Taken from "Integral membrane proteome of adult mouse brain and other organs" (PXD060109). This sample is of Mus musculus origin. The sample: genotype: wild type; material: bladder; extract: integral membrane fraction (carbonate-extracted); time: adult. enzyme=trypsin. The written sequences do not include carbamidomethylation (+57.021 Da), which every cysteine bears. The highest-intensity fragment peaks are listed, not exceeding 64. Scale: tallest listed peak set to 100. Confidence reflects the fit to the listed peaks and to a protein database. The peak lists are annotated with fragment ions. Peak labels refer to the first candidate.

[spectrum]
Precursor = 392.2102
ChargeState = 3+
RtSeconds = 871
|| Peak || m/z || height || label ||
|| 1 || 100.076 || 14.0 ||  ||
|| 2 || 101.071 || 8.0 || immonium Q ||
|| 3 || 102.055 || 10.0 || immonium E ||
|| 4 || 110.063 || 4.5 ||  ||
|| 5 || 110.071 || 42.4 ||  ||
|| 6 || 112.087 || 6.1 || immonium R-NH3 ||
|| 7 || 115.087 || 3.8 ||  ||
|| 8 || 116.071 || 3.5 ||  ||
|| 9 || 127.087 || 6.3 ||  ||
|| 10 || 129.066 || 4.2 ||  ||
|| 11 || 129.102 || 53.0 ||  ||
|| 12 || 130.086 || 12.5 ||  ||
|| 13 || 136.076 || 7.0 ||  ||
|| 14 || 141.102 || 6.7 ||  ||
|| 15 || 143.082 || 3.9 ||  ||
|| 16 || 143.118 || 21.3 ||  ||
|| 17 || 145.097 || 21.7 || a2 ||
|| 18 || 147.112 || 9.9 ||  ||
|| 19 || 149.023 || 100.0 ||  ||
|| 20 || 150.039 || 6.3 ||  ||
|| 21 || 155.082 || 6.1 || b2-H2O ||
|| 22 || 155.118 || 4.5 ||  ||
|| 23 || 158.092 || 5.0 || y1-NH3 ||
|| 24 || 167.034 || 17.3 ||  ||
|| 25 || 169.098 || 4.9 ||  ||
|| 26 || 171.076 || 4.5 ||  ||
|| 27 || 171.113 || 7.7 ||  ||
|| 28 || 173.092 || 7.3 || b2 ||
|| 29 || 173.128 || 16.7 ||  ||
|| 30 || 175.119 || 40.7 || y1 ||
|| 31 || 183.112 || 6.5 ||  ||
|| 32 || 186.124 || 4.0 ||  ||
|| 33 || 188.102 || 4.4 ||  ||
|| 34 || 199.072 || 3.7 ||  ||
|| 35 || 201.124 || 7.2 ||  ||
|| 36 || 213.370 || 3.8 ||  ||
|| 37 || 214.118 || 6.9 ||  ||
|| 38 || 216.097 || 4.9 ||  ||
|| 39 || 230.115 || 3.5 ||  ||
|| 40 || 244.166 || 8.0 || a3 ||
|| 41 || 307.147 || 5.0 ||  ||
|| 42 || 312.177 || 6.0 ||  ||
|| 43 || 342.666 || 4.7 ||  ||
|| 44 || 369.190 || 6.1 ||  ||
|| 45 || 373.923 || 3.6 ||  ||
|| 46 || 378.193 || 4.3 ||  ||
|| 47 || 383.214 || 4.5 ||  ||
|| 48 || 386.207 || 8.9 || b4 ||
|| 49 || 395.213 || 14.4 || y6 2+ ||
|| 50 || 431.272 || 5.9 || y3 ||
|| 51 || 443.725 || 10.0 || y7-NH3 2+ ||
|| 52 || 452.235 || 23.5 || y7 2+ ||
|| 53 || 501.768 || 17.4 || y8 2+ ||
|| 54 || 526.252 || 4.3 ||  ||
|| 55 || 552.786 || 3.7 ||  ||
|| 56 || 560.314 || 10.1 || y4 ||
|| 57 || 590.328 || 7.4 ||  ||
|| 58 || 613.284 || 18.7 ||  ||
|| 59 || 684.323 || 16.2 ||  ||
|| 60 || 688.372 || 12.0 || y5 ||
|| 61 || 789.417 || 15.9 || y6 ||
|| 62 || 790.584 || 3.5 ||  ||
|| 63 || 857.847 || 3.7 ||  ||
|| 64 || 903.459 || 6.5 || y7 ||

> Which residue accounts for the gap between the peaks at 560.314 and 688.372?
The interval measures 128.058 and matches glutamine (Q), residue mass 128.059.

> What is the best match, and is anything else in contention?
ATVNTQEQKR
Certainty: 0.99
Not ruled out: -

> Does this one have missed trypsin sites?
The sequence shows 1: after K9.

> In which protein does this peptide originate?
Dual specificity mitogen-activated protein kinase kinase 3 (Map2k3, O09110), residues 97 to 106.

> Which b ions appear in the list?
b2 and b4.